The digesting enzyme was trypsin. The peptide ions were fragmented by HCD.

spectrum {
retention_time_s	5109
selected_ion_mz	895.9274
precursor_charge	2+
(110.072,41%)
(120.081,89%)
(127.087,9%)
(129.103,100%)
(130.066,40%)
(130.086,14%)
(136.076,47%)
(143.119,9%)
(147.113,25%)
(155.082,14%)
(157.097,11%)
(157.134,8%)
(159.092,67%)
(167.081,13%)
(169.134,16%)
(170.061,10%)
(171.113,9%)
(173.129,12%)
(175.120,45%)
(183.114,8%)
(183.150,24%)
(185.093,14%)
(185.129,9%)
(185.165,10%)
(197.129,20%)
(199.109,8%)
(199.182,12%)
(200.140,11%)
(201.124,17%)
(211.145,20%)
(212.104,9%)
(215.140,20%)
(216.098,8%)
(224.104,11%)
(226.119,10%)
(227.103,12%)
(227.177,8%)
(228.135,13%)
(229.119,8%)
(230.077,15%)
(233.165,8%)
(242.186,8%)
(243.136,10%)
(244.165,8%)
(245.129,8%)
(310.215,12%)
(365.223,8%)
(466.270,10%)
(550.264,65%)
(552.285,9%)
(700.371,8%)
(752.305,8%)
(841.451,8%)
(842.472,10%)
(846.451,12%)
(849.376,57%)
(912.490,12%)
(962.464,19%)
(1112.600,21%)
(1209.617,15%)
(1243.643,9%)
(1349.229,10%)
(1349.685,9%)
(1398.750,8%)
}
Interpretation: NDGNFMSLADFLTFAK
Match probability: 99%
Modified residues: none
Monoisotopic mass: 1789.8345 Da
Share of listed intensity explained: 28%
Cleavages seen: 8 of 15
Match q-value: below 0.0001
Precursor neutral mass: 1789.840 Da
Matched peaks: F immonium = 120.08, y1-H2O = 129.10, y1-NH3 = 130.09, y1 = 147.11, y2-H2O = 200.14, y2-NH3 = 201.12, b2 = 230.08, y3 = 365.22, y4 = 466.27, y7 = 841.45, y8 = 912.49, y10 = 1112.60, y11 = 1243.64